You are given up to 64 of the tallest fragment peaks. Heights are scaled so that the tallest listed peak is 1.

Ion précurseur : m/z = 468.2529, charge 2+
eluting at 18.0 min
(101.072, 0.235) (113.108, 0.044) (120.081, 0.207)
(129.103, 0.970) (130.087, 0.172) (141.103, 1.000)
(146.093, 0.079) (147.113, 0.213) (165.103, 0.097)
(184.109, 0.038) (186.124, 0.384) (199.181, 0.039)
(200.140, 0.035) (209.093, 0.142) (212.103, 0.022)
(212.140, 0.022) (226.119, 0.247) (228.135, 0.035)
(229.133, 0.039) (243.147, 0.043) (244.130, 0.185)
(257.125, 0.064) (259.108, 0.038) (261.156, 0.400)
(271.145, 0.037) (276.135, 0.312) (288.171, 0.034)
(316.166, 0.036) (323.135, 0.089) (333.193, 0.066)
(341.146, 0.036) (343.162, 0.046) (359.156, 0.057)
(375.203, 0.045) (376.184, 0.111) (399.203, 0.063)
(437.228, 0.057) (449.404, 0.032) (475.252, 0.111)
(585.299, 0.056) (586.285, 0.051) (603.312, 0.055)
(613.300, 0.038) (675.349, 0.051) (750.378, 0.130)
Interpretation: (+57.02)-KFQVDNK (confidence 75%) or K(+57.02)FQVDNK (confidence 10%)
Positional isomers that this scan does not fully resolve.
Organism: Equus caballus | Observed mass: 934.491 Da
Fragment ions (first sequence):
(101.072, 0.235)(immonium Q) (113.108, 0.044)(?) (120.081, 0.207)(immonium F)
(129.103, 0.970)(y1-H2O) (130.087, 0.172)(y1-NH3) (141.103, 1.000)(?)
(146.093, 0.079)(?) (147.113, 0.213)(y1) (165.103, 0.097)(?)
(184.109, 0.038)(?) (186.124, 0.384)(b1) (199.181, 0.039)(?)
(200.140, 0.035)(?) (209.093, 0.142)(?) (212.103, 0.022)(?)
(212.140, 0.022)(?) (226.119, 0.247)(?) (228.135, 0.035)(?)
(229.133, 0.039)(?) (243.147, 0.043)(y2-H2O) (244.130, 0.185)(y2-NH3)
(257.125, 0.064)(?) (259.108, 0.038)(?) (261.156, 0.400)(y2)
(271.145, 0.037)(?) (276.135, 0.312)(?) (288.171, 0.034)(?)
(316.166, 0.036)(b2-NH3) (323.135, 0.089)(?) (333.193, 0.066)(b2)
(341.146, 0.036)(?) (343.162, 0.046)(internal QVD) (359.156, 0.057)(y3-NH3)
(375.203, 0.045)(internal FQV) (376.184, 0.111)(y3) (399.203, 0.063)(?)
(437.228, 0.057)(?) (449.404, 0.032)(?) (475.252, 0.111)(y4)
(585.299, 0.056)(y5-H2O) (586.285, 0.051)(y5-NH3) (603.312, 0.055)(y5)
(613.300, 0.038)(?) (675.349, 0.051)(b5) (750.378, 0.130)(y6)

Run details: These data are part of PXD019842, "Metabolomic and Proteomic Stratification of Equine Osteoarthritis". Origin (species): Equus caballus. The digesting enzyme was trypsin. Measurements were performed with Q Exactive as the instrument.